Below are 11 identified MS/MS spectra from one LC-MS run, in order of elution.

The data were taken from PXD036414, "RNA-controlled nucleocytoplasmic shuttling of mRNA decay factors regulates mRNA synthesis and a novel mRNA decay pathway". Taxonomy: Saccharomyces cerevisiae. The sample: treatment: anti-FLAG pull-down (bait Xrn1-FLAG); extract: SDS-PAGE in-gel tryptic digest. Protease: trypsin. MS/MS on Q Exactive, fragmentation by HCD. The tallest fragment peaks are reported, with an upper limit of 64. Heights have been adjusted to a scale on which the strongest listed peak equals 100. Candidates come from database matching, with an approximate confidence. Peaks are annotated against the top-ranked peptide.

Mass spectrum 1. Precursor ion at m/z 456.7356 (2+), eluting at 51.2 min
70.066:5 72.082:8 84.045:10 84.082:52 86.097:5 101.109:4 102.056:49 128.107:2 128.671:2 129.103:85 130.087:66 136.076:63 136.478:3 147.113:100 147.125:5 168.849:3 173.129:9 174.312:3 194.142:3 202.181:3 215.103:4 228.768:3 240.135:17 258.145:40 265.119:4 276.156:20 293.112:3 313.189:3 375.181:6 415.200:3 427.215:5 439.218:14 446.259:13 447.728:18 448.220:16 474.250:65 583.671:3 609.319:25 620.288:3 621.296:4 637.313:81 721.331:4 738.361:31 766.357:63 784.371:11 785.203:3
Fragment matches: y1 147.113 | y2 276.156 | y3 439.218 | b3 375.181 | b4 474.250 | b5 637.313 | b6 766.357 | y1-H2O 129.103 | y1-NH3 130.087 | y2-H2O 258.145 | b5-NH3 620.288 | a5 609.319 | a6 738.361 | prec-H2O++ 447.728 | prec-NH3++ 448.220 | internal YE-CO 265.119 | internal YE 293.112 | imm. V 72.082 | imm. E-H2O 84.045 | imm. K-NH3 84.082 | imm. K 101.109 | imm. E 102.056 | imm. Y 136.076
Plausible peptides: {"RMSVYEK": 0.95}

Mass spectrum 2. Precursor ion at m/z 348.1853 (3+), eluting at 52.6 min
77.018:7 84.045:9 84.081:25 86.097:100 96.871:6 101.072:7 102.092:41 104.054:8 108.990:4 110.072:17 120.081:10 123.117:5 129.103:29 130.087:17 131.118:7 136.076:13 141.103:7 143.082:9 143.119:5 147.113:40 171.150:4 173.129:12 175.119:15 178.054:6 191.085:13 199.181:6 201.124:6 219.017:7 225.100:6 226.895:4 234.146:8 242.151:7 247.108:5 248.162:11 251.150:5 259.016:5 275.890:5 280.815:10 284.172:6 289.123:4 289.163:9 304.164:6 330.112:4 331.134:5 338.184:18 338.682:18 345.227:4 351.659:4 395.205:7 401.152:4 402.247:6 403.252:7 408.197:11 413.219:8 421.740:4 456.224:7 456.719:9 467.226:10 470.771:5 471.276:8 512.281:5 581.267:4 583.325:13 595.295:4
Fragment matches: y1 147.113 | y2 284.172 | y3 413.219 | y4 512.281 | y5 583.325 | b2 242.151 | y1-H2O 129.103 | y1-NH3 130.087 | y3-H2O 395.205 | y8-H2O++ 456.224 | y8-NH3++ 456.719 | imm. E-H2O 84.045 | imm. K-NH3 84.081 | imm. L/I 86.097 | imm. Q 101.072 | imm. M 104.054 | imm. H 110.072
Plausible peptides: {"LQSMAVEHK": 0.99}

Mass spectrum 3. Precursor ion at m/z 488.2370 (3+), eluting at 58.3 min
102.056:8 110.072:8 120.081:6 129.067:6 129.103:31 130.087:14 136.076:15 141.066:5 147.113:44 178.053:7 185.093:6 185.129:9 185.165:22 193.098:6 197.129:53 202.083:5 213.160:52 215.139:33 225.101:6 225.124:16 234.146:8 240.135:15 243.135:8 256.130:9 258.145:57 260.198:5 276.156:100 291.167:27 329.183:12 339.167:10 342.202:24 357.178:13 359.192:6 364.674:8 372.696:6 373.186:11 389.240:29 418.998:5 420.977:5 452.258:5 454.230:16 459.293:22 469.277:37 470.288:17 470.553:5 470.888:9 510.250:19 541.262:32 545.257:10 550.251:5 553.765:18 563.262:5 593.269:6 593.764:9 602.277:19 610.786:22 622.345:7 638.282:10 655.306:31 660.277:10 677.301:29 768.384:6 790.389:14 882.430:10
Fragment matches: y1 147.113 | y2 234.146 | y3 291.167 | y4 454.230 | y5 541.262 | y6 655.306 | y7 768.384 | y8 882.430 | y9++ 510.250 | y10++ 553.765 | y11++ 610.786 | b2 243.135 | b3 357.178 | y1-H2O 129.103 | y1-NH3 130.087 | y6-NH3 638.282 | y10-NH3++ 545.257 | y11-NH3++ 602.277 | b2-H2O 225.124 | b3-H2O 339.167 | b5-H2O 563.262 | b6-H2O 677.301 | b7-H2O 790.389 | a1 102.056 | a2 215.139 | a3 329.183 | internal NS 202.083 | internal SH 225.101 | imm. H 110.072 | imm. Y 136.076
Plausible peptides: {"ELNSHNINSYGSK": 0.99}

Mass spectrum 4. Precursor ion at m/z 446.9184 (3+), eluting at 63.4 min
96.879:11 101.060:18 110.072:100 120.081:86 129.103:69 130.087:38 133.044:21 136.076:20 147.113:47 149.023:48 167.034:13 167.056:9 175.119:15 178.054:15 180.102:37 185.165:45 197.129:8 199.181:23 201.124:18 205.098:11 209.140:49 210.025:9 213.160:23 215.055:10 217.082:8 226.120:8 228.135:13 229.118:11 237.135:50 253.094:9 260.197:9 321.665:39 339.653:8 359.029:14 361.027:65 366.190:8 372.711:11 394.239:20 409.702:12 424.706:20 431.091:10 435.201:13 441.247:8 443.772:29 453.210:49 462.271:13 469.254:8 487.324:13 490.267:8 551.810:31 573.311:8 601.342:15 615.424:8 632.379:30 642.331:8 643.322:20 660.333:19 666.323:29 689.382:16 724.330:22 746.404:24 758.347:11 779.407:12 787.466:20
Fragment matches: y1 147.113 | y2 260.197 | y4 487.324 | y5 615.424 | y7 787.466 | y7++ 394.239 | y8++ 443.772 | y10++ 551.810 | y11++ 601.342 | b2 237.135 | b4 453.210 | b7 724.330 | y1-H2O 129.103 | y1-NH3 130.087 | b4-H2O 435.201 | a2 209.140 | prec-NH3+++ 441.247 | imm. H 110.072
Plausible peptides: {"HVSEVGDKLNLK": 0.99}

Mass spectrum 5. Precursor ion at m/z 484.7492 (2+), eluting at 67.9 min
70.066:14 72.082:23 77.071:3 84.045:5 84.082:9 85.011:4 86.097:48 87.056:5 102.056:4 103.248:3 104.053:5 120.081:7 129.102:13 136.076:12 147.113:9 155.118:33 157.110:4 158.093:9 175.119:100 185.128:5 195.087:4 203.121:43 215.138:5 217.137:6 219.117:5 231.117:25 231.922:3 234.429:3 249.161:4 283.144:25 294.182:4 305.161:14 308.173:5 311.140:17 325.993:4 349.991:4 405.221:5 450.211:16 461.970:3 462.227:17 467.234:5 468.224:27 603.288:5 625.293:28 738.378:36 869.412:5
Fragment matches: y1 175.119 | y4 462.227 | y5 625.293 | y6 738.378 | y7 869.412 | b2 231.117 | y1-H2O 157.110 | y1-NH3 158.093 | a2 203.121 | imm. V 72.082 | imm. E-H2O 84.045 | imm. L/I 86.097 | imm. E 102.056 | imm. M 104.053 | imm. Y 136.076
Plausible peptides: {"VMIYSAER": 0.99}

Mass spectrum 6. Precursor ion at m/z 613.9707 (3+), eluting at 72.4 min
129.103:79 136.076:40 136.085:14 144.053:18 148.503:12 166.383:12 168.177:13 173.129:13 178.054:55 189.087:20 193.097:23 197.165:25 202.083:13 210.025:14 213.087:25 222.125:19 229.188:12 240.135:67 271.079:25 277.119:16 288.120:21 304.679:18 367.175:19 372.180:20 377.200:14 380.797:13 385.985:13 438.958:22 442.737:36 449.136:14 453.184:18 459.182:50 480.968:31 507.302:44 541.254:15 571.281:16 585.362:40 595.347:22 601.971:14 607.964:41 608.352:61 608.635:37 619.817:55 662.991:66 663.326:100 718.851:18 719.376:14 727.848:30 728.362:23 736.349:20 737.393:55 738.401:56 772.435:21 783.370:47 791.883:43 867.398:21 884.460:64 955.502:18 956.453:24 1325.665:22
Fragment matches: y4 507.302 | y5 608.352 | y5++ 304.679 | y6 737.393 | y7 884.460 | y7++ 442.737 | y8 955.502 | y10++ 571.281 | y11++ 619.817 | y12 1325.665 | y12++ 663.326 | y13++ 727.848 | y14++ 791.883 | y1-H2O 129.103 | y6-H2O 719.376 | y13-H2O++ 718.851 | y14-NH3++ 783.370 | b2-H2O 240.135 | prec-H2O+++ 607.964 | internal PD 213.087 | internal FE 277.119 | internal ETG 288.120
Plausible peptides: {"EKQESPDAAFETGFRK": 0.99}

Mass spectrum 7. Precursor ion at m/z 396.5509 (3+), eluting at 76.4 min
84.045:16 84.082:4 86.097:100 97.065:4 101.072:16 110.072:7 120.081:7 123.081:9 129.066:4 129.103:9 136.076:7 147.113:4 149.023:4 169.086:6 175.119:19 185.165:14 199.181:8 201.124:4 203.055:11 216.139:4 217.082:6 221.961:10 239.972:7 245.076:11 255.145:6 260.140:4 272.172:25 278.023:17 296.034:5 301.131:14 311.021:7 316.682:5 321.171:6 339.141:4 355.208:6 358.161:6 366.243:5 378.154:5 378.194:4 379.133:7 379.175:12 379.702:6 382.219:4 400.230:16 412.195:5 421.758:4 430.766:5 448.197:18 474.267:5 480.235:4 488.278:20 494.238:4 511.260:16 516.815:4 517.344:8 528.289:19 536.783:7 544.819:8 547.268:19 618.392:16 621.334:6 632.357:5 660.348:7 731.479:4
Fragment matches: y1 175.119 | y2 272.172 | y3 400.230 | y4 528.289 | b2 301.131 | b3 448.197 | b4 547.268 | b5 660.348 | y2-NH3 255.145 | y3-H2O 382.219 | y4-NH3 511.260 | a5 632.357 | imm. Q-NH3 84.045 | imm. L/I 86.097 | imm. Q 101.072 | imm. H 110.072 | imm. F 120.081 | imm. Y 136.076
Plausible peptides: {"YHFVIQQPR": 0.99}

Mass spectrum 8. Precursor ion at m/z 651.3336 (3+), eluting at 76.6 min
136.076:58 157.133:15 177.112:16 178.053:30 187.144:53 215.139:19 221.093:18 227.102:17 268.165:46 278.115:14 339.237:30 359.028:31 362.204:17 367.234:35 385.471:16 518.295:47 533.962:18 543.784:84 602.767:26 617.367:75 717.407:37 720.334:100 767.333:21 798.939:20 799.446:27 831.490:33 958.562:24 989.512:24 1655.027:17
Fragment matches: y3 362.204 | y5 518.295 | y6 617.367 | y8 831.490 | b6 767.333 | b10-H2O++ 602.767
Plausible peptides: {"KFDQM[Oxidation]TPEQTIVGVSQK": 0.90}

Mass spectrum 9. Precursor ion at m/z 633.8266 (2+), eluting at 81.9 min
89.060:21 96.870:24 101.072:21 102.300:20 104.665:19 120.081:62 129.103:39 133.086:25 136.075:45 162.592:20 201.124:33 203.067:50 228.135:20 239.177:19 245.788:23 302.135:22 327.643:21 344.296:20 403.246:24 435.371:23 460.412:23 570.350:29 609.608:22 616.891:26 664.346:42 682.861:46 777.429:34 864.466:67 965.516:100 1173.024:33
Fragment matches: y6 664.346 | y7 777.429 | y8 864.466 | y9 965.516 | b2 203.067 | b3 302.135 | y1-H2O 129.103
Plausible peptides: {"SDVTSIESSLTK": 0.90}

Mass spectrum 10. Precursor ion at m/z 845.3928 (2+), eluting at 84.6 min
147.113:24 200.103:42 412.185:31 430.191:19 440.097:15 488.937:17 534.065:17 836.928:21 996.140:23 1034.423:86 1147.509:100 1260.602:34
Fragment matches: y1 147.113 | y8 1034.423 | y9 1147.509 | y10 1260.602 | b4 430.191 | b4-H2O 412.185 | internal AQ 200.103
Plausible peptides: {"ETAQLLSC[Carbamidomethyl]QDSFYK": 0.90}

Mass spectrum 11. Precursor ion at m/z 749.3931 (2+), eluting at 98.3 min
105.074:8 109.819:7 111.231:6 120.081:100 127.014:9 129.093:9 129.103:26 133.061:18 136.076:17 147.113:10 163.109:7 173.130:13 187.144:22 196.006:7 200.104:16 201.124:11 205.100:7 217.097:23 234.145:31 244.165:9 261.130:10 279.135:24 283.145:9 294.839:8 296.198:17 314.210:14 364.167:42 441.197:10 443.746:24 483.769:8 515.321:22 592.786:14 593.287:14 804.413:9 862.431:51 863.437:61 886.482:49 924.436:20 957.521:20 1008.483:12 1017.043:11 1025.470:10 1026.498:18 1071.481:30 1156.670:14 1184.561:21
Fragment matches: y1 147.113 | y2 234.145 | y5 515.321 | y8 924.436 | y9 1071.481 | y10 1184.561 | y10++ 592.786 | b2 201.124 | b3 314.210 | y1-H2O 129.103 | b3-H2O 296.198 | a2 173.130 | imm. F 120.081 | y10++ M+1 593.287
Plausible peptides: {"LSILM[Oxidation]DM[Oxidation]FPAISK": 0.99}